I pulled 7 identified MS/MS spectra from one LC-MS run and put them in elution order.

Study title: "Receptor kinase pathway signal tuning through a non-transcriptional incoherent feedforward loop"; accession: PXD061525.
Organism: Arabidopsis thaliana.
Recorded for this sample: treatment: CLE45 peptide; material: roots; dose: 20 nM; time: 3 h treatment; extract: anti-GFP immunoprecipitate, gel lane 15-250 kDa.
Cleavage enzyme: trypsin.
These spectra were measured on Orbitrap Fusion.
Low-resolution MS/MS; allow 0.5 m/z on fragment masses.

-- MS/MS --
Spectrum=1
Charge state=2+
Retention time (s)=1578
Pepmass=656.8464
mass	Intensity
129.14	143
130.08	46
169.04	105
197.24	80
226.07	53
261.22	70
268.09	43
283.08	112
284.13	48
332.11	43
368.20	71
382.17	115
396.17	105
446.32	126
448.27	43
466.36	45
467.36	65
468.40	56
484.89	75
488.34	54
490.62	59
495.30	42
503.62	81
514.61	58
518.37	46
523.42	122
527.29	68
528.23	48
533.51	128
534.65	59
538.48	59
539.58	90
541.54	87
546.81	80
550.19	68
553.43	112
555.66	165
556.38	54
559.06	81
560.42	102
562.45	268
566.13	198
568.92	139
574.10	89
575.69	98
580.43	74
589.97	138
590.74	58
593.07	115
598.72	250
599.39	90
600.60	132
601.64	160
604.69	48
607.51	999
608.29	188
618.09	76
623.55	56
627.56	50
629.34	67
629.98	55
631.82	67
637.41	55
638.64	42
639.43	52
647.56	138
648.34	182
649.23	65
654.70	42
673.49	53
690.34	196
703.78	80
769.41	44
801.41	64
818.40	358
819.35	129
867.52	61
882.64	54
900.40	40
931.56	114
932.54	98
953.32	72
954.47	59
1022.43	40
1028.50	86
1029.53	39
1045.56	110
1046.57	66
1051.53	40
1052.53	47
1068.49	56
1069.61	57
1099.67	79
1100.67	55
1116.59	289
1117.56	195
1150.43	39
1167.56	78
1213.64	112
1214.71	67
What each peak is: 261.22 -> y2 +NK | 332.11 -> y3 +A | 446.32 -> y4 +N | 690.34 -> y6 +ED | 818.40 -> y7 +K | 931.56 -> y8 +I | 466.36 -> y8++ | 1045.56 -> y9 +N | 523.42 -> y9++ | 1116.59 -> y10 +A | 559.06 -> y10++ | 1213.64 -> y11 +P | 607.51 -> y11++ | 197.24 -> b2 +VP | 382.17 -> b4 +AN | 495.30 -> b5 +I | 623.55 -> b6 +K | 867.52 -> b8 +ED | 1052.53 -> b10 +NA | 129.14 -> y1-H2O | 801.41 -> y7-NH3 | 1028.50 -> y9-NH3 | 169.04 -> a2 | 467.36 -> a5 | 819.35 -> y7 13C | 1029.53 -> y9-NH3 13C | 1046.57 -> y9 13C | 1117.56 -> y10 13C | 1214.71 -> y11 13C
Shortlist:
1) VPANIKEDNANK | 99%
Mods: none
Cleavages seen: 9 of 11
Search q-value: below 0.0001
Residues whose order the peaks leave open: E7-D8, N11-K12

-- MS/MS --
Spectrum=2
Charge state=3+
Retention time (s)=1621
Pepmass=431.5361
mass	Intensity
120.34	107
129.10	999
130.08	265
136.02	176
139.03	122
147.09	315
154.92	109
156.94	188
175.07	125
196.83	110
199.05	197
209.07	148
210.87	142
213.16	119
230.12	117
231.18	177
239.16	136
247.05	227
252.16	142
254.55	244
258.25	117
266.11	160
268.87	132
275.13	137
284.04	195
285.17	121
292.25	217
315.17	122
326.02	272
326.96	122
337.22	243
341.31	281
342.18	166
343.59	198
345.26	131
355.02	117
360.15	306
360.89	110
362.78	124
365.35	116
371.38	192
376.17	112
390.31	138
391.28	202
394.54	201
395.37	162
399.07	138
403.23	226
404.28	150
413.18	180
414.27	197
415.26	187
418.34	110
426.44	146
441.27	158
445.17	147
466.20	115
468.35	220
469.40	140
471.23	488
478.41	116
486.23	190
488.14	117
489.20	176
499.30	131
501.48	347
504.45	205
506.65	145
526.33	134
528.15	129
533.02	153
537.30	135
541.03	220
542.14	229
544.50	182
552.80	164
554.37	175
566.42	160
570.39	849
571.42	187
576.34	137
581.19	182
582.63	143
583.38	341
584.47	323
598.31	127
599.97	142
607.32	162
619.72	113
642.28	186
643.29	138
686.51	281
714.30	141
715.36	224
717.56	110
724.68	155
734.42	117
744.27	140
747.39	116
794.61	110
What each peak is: 147.09 -> y1 +K | 284.04 -> y2 +H | 642.28 -> y5 +TEQ | 441.27 -> b7++ | 129.10 -> y1-H2O
Shortlist:
1) KDMEFTEQHK | 90%
Mods: none
Cleavages seen: 4 of 9
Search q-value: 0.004
Residues whose order the peaks leave open: K1-F5, T6-E7

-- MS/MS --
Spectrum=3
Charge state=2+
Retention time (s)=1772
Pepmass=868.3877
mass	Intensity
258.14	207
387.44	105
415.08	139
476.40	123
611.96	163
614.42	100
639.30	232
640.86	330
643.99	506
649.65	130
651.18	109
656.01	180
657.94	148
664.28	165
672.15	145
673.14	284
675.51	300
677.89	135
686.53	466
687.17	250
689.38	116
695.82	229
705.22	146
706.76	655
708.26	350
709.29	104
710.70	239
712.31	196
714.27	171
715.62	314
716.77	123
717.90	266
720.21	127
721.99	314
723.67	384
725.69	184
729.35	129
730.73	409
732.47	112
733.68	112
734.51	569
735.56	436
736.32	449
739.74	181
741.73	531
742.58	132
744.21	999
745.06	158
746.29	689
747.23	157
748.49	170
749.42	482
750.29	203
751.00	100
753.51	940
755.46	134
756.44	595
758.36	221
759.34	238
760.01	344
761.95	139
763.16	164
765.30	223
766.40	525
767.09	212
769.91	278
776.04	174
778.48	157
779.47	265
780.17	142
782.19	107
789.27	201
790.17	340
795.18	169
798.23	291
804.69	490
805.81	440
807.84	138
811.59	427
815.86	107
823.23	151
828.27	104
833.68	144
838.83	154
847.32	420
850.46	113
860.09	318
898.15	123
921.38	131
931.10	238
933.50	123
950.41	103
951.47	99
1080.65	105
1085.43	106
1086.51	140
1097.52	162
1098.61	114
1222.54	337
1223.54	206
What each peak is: 476.40 -> y4 | 639.30 -> y5 +Y | 1085.43 -> y9 | 1222.54 -> y10 +H | 611.96 -> y10++ | 415.08 -> b4 | 651.18 -> b6 +VH | 765.30 -> b7 +N | 950.41 -> b9 +NA | 1097.52 -> b10 +F | 258.14 -> y2-H2O | 1098.61 -> b10 13C | 1223.54 -> y10 13C
Shortlist:
1) GENNVHNNAFYAEEK | 99%
Mods: none
Cleavages seen: 7 of 14
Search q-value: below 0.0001
Residues whose order the peaks leave open: G1-N4, N8-A9, A12-K15

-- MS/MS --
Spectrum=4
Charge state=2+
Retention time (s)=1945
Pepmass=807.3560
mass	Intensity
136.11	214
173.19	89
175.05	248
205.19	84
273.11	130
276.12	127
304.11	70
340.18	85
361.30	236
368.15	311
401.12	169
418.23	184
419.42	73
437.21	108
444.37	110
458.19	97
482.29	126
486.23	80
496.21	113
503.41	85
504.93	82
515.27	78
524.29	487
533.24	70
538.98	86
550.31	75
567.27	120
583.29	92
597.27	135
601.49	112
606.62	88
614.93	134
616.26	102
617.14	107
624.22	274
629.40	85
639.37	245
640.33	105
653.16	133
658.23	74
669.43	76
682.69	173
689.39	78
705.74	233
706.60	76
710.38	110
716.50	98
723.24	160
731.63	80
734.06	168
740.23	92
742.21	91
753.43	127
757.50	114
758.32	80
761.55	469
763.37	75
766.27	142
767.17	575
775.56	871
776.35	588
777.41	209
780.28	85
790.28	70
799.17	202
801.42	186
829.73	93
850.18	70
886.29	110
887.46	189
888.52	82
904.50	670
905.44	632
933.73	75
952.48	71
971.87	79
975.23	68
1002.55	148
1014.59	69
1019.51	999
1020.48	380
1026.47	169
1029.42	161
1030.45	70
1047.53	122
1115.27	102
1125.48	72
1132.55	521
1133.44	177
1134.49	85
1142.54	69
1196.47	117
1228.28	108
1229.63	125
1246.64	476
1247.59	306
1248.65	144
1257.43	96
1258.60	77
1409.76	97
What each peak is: 175.05 -> y1 +R | 361.30 -> y3 +SV | 524.29 -> y4 +Y | 639.37 -> y5 +D | 776.35 -> y6 +H | 904.50 -> y7 +Q | 1019.51 -> y8 +D | 1132.55 -> y9 +I | 1246.64 -> y10 +N | 1409.76 -> y11 +Y | 734.06 -> y12++ +G | 205.19 -> b2 +M[+15.9949]G | 368.15 -> b3 +Y | 482.29 -> b4 +N | 710.38 -> b6 +ID | 887.46 -> y7-NH3 | 1229.63 -> y10-NH3 | 340.18 -> a3 | 567.27 -> a5 | 136.11 -> imm(Y) | 640.33 -> y5 13C | 777.41 -> y6 13C | 888.52 -> y7-NH3 13C | 1020.48 -> y8 13C | 1133.44 -> y9 13C | 1247.59 -> y10 13C
Shortlist:
1) M[+15.9949]GYNIDQHDYSVR | 99%
Mods: oxidation on M1
Cleavages seen: 11 of 12
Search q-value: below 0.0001
Residues whose order the peaks leave open: S11-V12

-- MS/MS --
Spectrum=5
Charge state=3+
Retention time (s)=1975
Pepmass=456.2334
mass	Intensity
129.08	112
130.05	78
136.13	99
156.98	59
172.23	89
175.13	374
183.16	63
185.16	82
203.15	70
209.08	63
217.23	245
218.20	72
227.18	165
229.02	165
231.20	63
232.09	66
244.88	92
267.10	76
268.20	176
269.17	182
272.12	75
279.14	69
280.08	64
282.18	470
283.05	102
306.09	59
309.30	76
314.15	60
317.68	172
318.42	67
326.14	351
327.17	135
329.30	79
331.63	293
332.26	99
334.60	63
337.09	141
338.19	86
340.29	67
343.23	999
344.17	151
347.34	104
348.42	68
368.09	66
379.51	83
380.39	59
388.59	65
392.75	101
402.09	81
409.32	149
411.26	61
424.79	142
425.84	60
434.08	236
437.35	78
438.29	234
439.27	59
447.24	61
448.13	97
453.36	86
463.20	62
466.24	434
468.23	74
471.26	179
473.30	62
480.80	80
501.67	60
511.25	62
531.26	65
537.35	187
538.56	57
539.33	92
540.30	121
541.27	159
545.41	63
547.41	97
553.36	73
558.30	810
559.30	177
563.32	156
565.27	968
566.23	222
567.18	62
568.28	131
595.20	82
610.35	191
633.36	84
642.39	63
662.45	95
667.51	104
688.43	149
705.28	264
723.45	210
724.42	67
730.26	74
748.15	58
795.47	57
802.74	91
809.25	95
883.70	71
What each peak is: 175.13 -> y1 +R | 343.23 -> y3 +PA | 471.26 -> y4 +Q | 558.30 -> y5 +S | 705.28 -> y6 +F | 129.08 -> b2 +GA | 337.09 -> b4 +AH | 466.24 -> b5 +E | 565.27 -> b6 +V | 331.63 -> b7++ +P | 326.14 -> y3-NH3 | 540.30 -> y5-H2O | 541.27 -> y5-NH3 | 172.23 -> y3++ or a3 | 559.30 -> y5 13C | 566.23 -> b6 13C
Shortlist:
1) GAAHEVPFSQPAR | 99%
Mods: none
Cleavages seen: 9 of 12
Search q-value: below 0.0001
Residues whose order the peaks leave open: G1-A2, A3-H4, P11-A12

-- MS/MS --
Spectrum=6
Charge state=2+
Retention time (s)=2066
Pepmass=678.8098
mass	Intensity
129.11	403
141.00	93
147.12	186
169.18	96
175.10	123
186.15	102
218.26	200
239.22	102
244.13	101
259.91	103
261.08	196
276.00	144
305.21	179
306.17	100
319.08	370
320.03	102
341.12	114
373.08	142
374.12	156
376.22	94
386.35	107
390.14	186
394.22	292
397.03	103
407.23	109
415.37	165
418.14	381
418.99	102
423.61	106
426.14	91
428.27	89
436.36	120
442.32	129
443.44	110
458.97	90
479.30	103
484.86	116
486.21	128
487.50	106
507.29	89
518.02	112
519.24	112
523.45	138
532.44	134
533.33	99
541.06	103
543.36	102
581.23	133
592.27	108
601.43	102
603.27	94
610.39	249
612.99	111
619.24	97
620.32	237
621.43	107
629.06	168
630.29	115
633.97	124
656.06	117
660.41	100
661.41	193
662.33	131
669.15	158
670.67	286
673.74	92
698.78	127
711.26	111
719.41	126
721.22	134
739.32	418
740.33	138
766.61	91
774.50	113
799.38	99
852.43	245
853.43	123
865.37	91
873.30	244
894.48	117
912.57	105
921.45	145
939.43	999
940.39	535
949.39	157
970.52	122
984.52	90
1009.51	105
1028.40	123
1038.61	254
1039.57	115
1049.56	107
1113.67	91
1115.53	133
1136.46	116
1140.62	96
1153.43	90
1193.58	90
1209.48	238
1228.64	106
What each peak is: 147.12 -> y1 +K | 394.22 -> y3 +C[+57.0215]S | 610.39 -> y5 +SE | 739.32 -> y6 +E | 852.43 -> y7 +I | 939.43 -> y8 +S | 1038.61 -> y9 +V | 1209.48 -> y11 +GN | 319.08 -> b3 +FGN | 418.14 -> b4 +V | 129.11 -> y1-H2O | 376.22 -> y3-H2O | 592.27 -> y5-H2O | 1193.58 -> b11-NH3 | 390.14 -> a4 | 418.99 -> b4 13C | 740.33 -> y6 13C | 853.43 -> y7 13C | 940.39 -> y8 13C | 1039.57 -> y9 13C
Shortlist:
1) FGNVSIESEC[+57.0215]SK | 99%
Mods: carbamidomethylation on C10
Cleavages seen: 8 of 11
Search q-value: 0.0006
Residues whose order the peaks leave open: G2-N3, S8-E9, C10-S11

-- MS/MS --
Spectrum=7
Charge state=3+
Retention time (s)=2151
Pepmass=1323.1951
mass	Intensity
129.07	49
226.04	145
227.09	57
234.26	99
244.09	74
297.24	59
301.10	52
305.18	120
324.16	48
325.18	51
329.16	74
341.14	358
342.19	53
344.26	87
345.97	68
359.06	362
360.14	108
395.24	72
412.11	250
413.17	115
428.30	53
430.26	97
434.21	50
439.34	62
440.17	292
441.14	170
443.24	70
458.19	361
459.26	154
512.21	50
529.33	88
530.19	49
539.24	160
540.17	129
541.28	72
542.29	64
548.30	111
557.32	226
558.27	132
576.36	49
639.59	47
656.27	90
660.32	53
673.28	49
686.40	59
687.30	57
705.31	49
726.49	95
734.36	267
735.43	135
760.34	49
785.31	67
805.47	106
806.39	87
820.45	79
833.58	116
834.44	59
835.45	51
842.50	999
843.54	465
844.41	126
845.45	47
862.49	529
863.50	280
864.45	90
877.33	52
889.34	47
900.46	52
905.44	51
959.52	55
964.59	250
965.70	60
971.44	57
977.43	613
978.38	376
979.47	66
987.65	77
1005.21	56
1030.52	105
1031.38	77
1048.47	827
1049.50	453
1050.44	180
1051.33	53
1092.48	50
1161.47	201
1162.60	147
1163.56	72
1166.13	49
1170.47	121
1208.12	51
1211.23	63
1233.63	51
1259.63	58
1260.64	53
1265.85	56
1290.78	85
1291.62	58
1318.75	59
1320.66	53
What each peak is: 234.26 -> y2 +SK | 305.18 -> y3 +A | 434.21 -> y4 +E | 548.30 -> y5 +N | 734.36 -> y7 +GE | 805.47 -> y8 +A | 862.49 -> y9 +G | 977.43 -> y10 +D | 1048.47 -> y11 +A | 1161.47 -> y12 +I | 244.09 -> b2 +EN | 359.06 -> b3 +D | 458.19 -> b4 +V | 557.32 -> b5 +V | 656.27 -> b6 +V | 785.31 -> b7 +E | 900.46 -> b8 +D | 129.07 -> y1-H2O | 660.32 -> y6-NH3 | 1030.52 -> y11-H2O | 226.04 -> b2-H2O | 341.14 -> b3-H2O | 440.17 -> b4-H2O | 539.24 -> b5-H2O | 971.44 -> a9 | 360.14 -> b3 13C | 459.26 -> b4 13C | 735.43 -> y7 13C | 863.50 -> y9 13C | 978.38 -> y10 13C | 1031.38 -> y11-H2O 13C | 1049.50 -> y11 13C | 1162.60 -> y12 13C
Shortlist:
1) ENDVVVEDVKDGDEDDDDVDDDDDEIADGAGENEASK | 99%
Mods: none
Cleavages seen: 17 of 36
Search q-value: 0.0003
From protein: Nascent polypeptide-associated complex subunit alpha-like protein 4 (At4g10480, Q9SZY1)
Position in protein: 27-63
Residues whose order the peaks leave open: E1-N2, V9-E25, G31-E32, S36-K37